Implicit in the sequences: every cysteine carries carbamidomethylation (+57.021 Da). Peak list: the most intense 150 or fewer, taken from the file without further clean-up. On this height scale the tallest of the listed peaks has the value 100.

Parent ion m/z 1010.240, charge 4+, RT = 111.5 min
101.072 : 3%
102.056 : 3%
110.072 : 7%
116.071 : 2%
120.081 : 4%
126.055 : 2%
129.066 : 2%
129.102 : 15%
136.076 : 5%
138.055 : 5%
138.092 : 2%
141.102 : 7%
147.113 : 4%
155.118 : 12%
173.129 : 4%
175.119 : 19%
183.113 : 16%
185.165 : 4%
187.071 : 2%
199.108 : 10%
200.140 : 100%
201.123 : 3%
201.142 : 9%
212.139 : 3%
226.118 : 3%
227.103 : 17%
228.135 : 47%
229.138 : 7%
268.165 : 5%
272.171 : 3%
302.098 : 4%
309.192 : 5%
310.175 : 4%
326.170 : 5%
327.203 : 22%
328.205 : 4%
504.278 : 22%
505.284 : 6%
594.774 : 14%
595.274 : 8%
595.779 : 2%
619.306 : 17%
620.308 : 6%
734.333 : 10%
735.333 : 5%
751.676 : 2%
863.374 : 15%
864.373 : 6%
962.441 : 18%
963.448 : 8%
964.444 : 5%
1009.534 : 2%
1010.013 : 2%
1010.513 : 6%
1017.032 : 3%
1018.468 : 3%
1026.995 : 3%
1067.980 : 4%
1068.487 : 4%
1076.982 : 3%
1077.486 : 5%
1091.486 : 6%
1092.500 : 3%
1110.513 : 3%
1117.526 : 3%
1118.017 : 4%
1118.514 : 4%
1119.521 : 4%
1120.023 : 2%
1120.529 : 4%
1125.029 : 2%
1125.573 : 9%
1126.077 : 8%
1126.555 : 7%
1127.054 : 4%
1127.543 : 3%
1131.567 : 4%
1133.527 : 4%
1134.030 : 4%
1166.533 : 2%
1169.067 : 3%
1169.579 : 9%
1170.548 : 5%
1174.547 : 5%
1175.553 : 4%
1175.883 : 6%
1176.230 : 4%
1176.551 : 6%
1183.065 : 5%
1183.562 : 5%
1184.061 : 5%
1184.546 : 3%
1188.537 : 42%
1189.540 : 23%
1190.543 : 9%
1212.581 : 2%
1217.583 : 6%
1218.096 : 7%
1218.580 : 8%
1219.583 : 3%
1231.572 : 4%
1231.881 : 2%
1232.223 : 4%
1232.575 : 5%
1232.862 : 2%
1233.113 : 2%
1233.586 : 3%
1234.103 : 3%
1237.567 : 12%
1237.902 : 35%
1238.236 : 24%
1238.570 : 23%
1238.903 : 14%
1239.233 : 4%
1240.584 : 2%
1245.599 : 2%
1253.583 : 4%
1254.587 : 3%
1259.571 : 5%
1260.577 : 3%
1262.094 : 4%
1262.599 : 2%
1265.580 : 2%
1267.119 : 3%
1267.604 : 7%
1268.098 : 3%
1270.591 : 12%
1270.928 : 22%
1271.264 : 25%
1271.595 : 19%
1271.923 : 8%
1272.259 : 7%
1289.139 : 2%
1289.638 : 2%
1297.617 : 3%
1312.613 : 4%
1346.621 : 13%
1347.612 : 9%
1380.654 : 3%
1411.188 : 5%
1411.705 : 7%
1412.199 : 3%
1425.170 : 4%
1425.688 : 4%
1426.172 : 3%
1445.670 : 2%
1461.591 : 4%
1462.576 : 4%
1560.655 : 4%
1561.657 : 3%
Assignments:
y1 +R: 175.119
y4 +SLE: 504.278
y5 +D: 619.306
y6 +D: 734.333
y7 +E: 863.374
y8 +V: 962.441
y9 +E: 1091.486
y10 +P: 1188.537
y10²⁺: 594.774
y11 +A: 1259.571
y12 +S: 1346.621
y13 +V: 1445.670
y20²⁺: 1125.573
y32³⁺: 1218.580
y33³⁺ +G: 1237.567
y34³⁺ +V: 1270.591
b2 +NL: 228.135
b3 +V: 327.203
b3-H2O: 309.192
b3-NH3: 310.175
b22-NH3²⁺: 1231.572
a2: 200.140
internal-LS-CO: 173.129
internal-LS-H2O: 183.113
internal-GE: 187.071
internal-PT: 199.108
internal-LS: 201.123
internal-PE: 227.103
internal-PEV: 326.170
imm(E): 102.056
imm(H): 110.072
a2 M+1: 201.142
b2 M+1: 229.138
b3 M+1: 328.205
y4 M+1: 505.284
y10²⁺ M+1: 595.274
y10²⁺ M+2: 595.779
y5 M+1: 620.308
y6 M+1: 735.333
y7 M+1: 864.373
y8 M+1: 963.448
y8 M+2: 964.444
y20²⁺ M+1: 1126.077
y10 M+1: 1189.540
y10 M+2: 1190.543
y33³⁺ M+1: 1237.902
y33³⁺ M+2: 1238.236
y33³⁺ M+3: 1238.570
y11 M+1: 1260.577
y34³⁺ M+1: 1270.928
y34³⁺ M+2: 1271.264
y34³⁺ M+3: 1271.595
Assignment: NLVGETNEETSMRNPDRPTHLSLVSAPEVEDDSLER isolated at M+1
Assignment confidence: 0.70
Next best: NLVGETNEETSMRN[Deamidated]PDRPTHLSLVSAPEVEDDSLER (0.10); NLVGETN[Deamidated]EETSMRNPDRPTHLSLVSAPEVEDDSLER (0.05)
Protein: ATP-dependent RNA helicase DHX8 (DHX8, Q14562)
Observed mass: 4036.931 Da (M+1 peak)

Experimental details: The biological source of the sample is Homo sapiens. Digestion enzyme: trypsin. Fragmentation used: HCD.